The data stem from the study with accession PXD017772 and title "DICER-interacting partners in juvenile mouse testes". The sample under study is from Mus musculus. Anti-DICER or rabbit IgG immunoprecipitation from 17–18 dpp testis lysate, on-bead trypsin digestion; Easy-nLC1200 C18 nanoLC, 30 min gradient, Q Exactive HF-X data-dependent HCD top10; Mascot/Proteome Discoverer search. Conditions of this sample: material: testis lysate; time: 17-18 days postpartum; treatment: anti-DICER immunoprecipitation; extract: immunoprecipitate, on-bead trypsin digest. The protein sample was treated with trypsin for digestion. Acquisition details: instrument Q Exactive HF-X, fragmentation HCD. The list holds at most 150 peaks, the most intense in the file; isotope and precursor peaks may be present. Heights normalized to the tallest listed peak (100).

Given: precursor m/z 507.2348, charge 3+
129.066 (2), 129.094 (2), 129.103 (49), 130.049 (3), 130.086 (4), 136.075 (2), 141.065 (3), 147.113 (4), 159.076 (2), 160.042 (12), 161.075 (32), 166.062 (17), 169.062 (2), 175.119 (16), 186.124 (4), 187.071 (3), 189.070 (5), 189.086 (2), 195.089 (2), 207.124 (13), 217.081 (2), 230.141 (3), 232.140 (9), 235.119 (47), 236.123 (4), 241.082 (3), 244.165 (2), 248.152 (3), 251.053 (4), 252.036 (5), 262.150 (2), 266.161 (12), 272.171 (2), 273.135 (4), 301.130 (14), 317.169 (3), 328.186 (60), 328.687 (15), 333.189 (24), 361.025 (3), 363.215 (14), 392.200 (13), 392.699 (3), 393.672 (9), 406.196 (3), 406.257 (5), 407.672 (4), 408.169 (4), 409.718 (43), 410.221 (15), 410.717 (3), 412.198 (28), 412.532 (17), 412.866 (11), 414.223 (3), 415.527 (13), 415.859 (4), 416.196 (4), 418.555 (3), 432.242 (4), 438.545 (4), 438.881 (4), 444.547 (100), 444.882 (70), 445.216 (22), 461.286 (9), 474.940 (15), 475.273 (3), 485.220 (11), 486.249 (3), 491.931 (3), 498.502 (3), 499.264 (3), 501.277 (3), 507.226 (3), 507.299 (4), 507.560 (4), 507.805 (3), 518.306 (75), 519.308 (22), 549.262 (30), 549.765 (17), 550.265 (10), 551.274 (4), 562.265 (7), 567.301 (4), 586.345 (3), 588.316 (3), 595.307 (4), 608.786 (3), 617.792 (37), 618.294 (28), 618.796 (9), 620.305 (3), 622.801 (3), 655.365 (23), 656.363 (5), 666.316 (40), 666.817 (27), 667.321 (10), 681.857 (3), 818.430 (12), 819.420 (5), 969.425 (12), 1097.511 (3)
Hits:
1) GMPHKC[Trioxidation]YHGKTGR: 0.90
Modified residues: trioxidation on C6
Molecular formula: C62H98N22O19S2
Monoisotopic mass: 1518.6820 Da
Share of listed intensity explained: 76%
Protein: Large ribosomal subunit protein eL21 (Rpl21, O09167)
Observed mass: 1518.683 Da
Fragment annotation: 175.119 y1, 232.140 y2, 333.189 y3, 461.286 y4, 518.306 y5, 655.365 y6, 328.186 y6 2+, 818.430 y7, 409.718 y7 2+, 969.425 y8, 1097.511 y9, 549.262 y9 2+, 617.792 y10 2+, 412.198 y10 3+, 666.316 y11 2+, 444.547 y11 3+, 189.070 b2, 501.277 y5-NH3, 608.786 y10-H2O 2+, 161.075 a2, 141.065 internal-TG-H2O, 159.076 internal-TG, 186.124 internal-GK, 195.089 internal-HG, 207.124 internal-PH-CO, 235.119 internal-PH, 266.161 internal-HK, 273.135 internal-YH-CO, 301.130 internal-YH, 363.215 internal-PHK, 486.249 internal-YHGK, 136.075 immonium Y, 236.123 internal-PH isotope, 328.687 y6 2+ isotope, 410.221 y7 2+ isotope, 412.532 y10 3+ isotope, 412.866 y10 3+ 2nd isotope, 444.882 y11 3+ isotope, 445.216 y11 3+ 2nd isotope, 519.308 y5 isotope, 549.765 y9 2+ isotope, 550.265 y9 2+ 2nd isotope, 618.294 y10 2+ isotope, 618.796 y10 2+ 2nd isotope, 656.363 y6 isotope, 666.817 y11 2+ isotope, 667.321 y11 2+ 2nd isotope